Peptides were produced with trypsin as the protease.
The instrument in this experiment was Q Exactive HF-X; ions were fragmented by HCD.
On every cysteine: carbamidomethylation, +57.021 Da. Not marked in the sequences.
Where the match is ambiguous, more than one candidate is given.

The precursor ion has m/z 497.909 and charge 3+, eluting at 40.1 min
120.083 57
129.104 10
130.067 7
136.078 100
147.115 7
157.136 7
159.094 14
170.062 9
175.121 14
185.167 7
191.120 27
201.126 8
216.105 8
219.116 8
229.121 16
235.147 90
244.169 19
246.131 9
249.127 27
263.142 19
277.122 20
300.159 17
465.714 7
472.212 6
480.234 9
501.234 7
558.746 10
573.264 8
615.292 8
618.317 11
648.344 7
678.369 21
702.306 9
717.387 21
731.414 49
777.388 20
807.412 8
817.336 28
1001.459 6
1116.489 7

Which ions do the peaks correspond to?
175.121 (y1), 472.212 (y3), 573.264 (y4), 702.306 (y5), 817.336 (y6), 465.714 (y7 2+), 1001.459 (y8), 501.234 (y8 2+), 1116.489 (y9), 558.746 (y9 2+), 615.292 (y10 2+), 263.142 (b2), 235.147 (a2), 201.126 (internal ID-CO), 229.121 (internal ID), 300.159 (internal IDA), 136.078 (imm Y)

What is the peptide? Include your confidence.
YVIDAIDETHCR
Certainty: 99%